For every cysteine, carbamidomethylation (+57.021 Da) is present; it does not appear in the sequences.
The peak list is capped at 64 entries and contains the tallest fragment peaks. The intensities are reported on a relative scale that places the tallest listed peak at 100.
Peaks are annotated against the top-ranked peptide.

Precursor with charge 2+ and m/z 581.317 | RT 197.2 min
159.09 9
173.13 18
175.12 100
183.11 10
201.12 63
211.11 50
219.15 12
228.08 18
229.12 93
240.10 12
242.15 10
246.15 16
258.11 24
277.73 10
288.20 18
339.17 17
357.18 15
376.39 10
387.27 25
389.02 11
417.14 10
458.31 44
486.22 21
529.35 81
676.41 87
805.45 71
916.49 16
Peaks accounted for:
175.12  y1
288.20  y2
387.27  y3
458.31  y4
529.35  y5
676.41  y6
805.45  y7
229.12  b2
357.18  b3
486.22  b4
916.49  y8-NH3
211.11  b2-H2O
339.17  b3-H2O
201.12  a2
240.10  internal QE-H2O
242.15  internal LQ
258.11  internal QE
Ranked matches:
- [Formyl]-SLQEFAAVLR	85%
Formula: C52H84N14O16 | Theoretical neutral mass: 1160.6190 Da | Intensity explained: 86% | Bond coverage: 8 of 9 | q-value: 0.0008 | Source protein: Rho GTPase-activating protein 26 (Arhgap26, Q6ZQ82) | Protein's organism: Mus musculus

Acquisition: organism=Mus musculus. The study built a mouse with a hemagglutinin (HA) tag inserted specifically into the short dystrophin product Dp71, to follow native Dp71 expression in the brain. Anti-HA pull-downs were used to find Dp71 binding partners in synaptic and glial complexes. The one run deposited comes from the tag-insertion (transgenic) mouse. Enzyme used for proteolysis: trypsin. Acquisition details: instrument Q Exactive, fragmentation HCD.